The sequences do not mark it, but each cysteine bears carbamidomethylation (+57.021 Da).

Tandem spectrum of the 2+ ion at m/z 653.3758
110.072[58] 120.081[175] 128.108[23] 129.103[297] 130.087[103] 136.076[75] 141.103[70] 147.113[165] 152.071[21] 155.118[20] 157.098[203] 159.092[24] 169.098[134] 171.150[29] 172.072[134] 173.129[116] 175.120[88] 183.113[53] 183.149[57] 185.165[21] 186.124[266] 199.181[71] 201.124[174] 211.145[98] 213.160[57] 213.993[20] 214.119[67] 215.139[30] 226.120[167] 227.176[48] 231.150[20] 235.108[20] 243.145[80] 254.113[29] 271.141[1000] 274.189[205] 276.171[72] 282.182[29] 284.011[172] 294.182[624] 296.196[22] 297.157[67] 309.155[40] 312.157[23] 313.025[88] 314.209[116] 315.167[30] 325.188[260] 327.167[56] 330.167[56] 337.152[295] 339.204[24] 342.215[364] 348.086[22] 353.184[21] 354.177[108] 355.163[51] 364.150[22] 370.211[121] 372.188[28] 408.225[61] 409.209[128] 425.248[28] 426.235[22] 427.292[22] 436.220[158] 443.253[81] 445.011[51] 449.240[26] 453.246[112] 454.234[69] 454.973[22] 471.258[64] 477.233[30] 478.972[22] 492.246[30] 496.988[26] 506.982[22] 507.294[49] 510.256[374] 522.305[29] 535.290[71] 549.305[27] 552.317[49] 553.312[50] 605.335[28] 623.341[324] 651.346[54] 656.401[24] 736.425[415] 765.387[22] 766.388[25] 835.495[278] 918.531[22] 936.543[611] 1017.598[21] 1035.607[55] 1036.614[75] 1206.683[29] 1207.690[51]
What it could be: {"VGNVTVIITDFK": "high, 99%"}
Molecular formula: C60H100N14O18; Monoisotopic mass: 1304.7340 Da; Precursor mass error: +2.3 ppm; Explained intensity: 70%; From protein: RING1 and YY1-binding protein (RYBP, Q8N488); Protein's organism: Homo sapiens; Precursor neutral mass: 1304.737 Da
Assignments: 147.113: y1 | 294.182: y2 | 409.209: y3 | 510.256: y4 | 623.341: y5 | 736.425: y6 | 835.495: y7 | 936.543: y8 | 1035.607: y9 | 1206.683: y11 | 157.098: b2 | 271.141: b3 | 370.211: b4 | 471.258: b5 | 130.087: y1-NH3 | 276.171: y2-H2O | 492.246: y4-H2O | 605.335: y5-H2O | 918.531: y8-H2O | 1017.598: y9-H2O | 254.113: b3-NH3 | 353.184: b4-NH3 | 453.246: b5-H2O | 454.234: b5-NH3 | 552.317: b6-H2O | 129.103: a2 | 243.145: a3 | 342.215: a4 | 172.072: int(GN) | 173.129: int(VT-CO) | 183.113: int(VT-H2O) | 185.165: int(VI-CO) | 186.124: int(NV-CO) | 199.181: int(II-CO) | 201.124: int(VT) | 213.160: int(VI) | 214.119: int(NV) | 215.139: int(IT) | 227.176: int(II) | 296.196: int(TVI-H2O) | 297.157: int(NVT-H2O) | 312.157: int(ITD-H2O) | 314.209: int(TVI) | 315.167: int(NVT) | 330.167: int(ITD) | 364.150: int(TDF) | 372.188: int(GNVT) | 427.292: int(TVII) | 443.253: int(IITD) | 477.233: int(ITDF) | 120.081: immonium F

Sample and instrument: Taxon: Homo sapiens. Fragmentation | HCD.